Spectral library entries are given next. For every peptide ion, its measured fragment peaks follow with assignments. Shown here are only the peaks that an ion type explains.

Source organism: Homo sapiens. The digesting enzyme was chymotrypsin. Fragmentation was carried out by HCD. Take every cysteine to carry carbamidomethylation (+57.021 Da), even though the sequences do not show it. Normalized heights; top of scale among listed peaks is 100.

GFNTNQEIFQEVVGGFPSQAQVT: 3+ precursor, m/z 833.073
(1407.653,30%) [b12]
(1308.587,95%) [b11]
(1291.564,40%) [b11-NH3]
(1179.545,26%) [b10]
(1051.487,29%) [b9]
(1034.459,30%) [b9-NH3]
(991.484,23%) [y10]
(904.417,69%) [b8]
(887.392,57%) [b8-NH3]
(886.407,25%) [b8-H2O]
(877.442,22%) [y8]
(791.333,32%) [b7]
(774.307,28%) [b7-NH3]
(730.374,91%) [y7]
(662.290,29%) [b6]
(611.316,70%) [internal PSQAQV]
(512.248,100%) [internal PSQAQ]
(420.189,22%) [b4]
(405.178,50%) [internal FQE]
(384.189,39%) [internal PSQA]
(313.151,48%) [internal PSQ]
(295.141,25%) [internal PSQ-H2O]
(276.135,48%) [internal FQ]
(258.109,40%) [internal QE]
(219.134,46%) [y2]
(201.124,39%) [y2-H2O]
Posterior probability: 99%

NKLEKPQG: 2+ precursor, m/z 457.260
(671.373,72%) [y6]
(558.289,40%) [y5]
(448.747,39%) [parent-NH3(2+)]
(429.247,22%) [y4]
(400.238,27%) [y7(2+)]
(356.230,18%) [b3]
(301.151,100%) [y3]
(243.146,22%) [b2]
(226.119,48%) [b2-NH3]
(101.071,17%) [imm. Q]
Posterior probability: 99%

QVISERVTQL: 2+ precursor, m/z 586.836
(1024.545,8%) [b9-NH3]
(945.538,100%) [y8]
(896.486,12%) [b8-NH3]
(832.454,67%) [y7]
(815.428,11%) [y7-NH3]
(814.443,7%) [y7-H2O]
(795.438,6%) [b7-NH3]
(745.422,9%) [y6]
(696.370,6%) [b6-NH3]
(616.379,6%) [y5]
(577.832,86%) [parent-H2O(2+)]
(512.284,12%) [b9-H2O(2+)]
(323.209,7%) [b3-H2O]
(243.134,8%) [y2-NH3]
(242.150,8%) [y2-H2O]
(228.135,20%) [b2]
(210.124,19%) [b2-H2O]
(200.140,37%) [a2]
(132.102,7%) [y1]
Posterior probability: 99%

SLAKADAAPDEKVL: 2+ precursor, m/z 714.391
(1197.614,21%) [b12]
(1069.519,79%) [b11]
(1028.529,33%) [y10]
(957.491,18%) [y9]
(940.476,38%) [b10]
(842.465,11%) [y8]
(771.427,13%) [y7]
(728.396,100%) [b8]
(700.391,42%) [y6]
(657.359,26%) [b7]
(648.845,100%) [b13(2+)]
(639.840,29%) [b13-H2O(2+)]
(614.334,15%) [y12(2+)]
(586.321,24%) [b6]
(569.295,23%) [b6-NH3]
(488.310,17%) [y4]
(471.294,23%) [b5]
(470.226,58%) [internal PDEK]
(359.266,16%) [y3]
(357.214,13%) [internal EKV]
(342.131,23%) [internal PDE]
(272.161,11%) [b3]
(240.135,29%) [internal AAP]
(231.171,13%) [y2]
(201.124,32%) [b2]
(200.140,32%) [internal AK]
(173.129,31%) [a2]
Posterior probability: 99%

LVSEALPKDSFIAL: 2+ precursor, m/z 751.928
(1300.717,15%) [b12]
(1290.697,28%) [y12]
(1187.633,67%) [b11]
(1169.623,16%) [b11-H2O]
(1074.623,8%) [y10]
(1040.565,14%) [b10]
(1003.585,16%) [y9]
(890.500,62%) [y8]
(872.490,19%) [y8-H2O]
(688.368,100%) [internal PKDSFI]
(613.357,16%) [b6]
(595.347,9%) [b6-H2O]
(575.284,38%) [internal PKDSF]
(500.273,21%) [b5]
(482.263,9%) [b5-H2O]
(401.204,15%) [internal SEAL]
(288.120,22%) [internal SEA]
(226.156,10%) [internal PK]
(217.082,8%) [internal SE]
(213.160,32%) [b2]
(203.139,51%) [y2]
(185.165,47%) [a2]
(185.129,12%) [y2-H2O]
(132.102,21%) [y1]
Posterior probability: 99%

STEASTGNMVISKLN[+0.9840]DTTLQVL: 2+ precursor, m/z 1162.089
(1649.776,35%) [b16]
(1534.747,43%) [b15]
(1444.827,32%) [y13]
(1419.719,41%) [b14]
(1345.760,58%) [y12]
(1232.677,64%) [y11]
(1214.667,73%) [y11-H2O]
(1096.544,27%) [b21(2+)]
(1091.507,49%) [b11]
(1047.011,34%) [b20(2+)]
(978.423,57%) [b10]
(973.977,31%) [b19-H2O(2+)]
(961.402,31%) [b10-NH3]
(960.412,34%) [b10-H2O]
(917.434,55%) [b18-H2O(2+)]
(879.355,80%) [b9]
(862.332,23%) [b9-NH3]
(861.344,24%) [b9-H2O]
(559.238,26%) [b6-H2O]
(458.190,22%) [b5-H2O]
(389.168,58%) [b4]
(371.157,30%) [b4-H2O]
(359.230,53%) [y3]
(343.199,30%) [internal TLQ]
(342.204,23%) [y3-NH3]
(341.220,100%) [y3-H2O]
(318.131,43%) [b3]
(300.120,53%) [b3-H2O]
(242.151,70%) [internal LQ]
(228.135,42%) [internal QV]
(200.140,25%) [internal QV-CO]
Posterior probability: 95%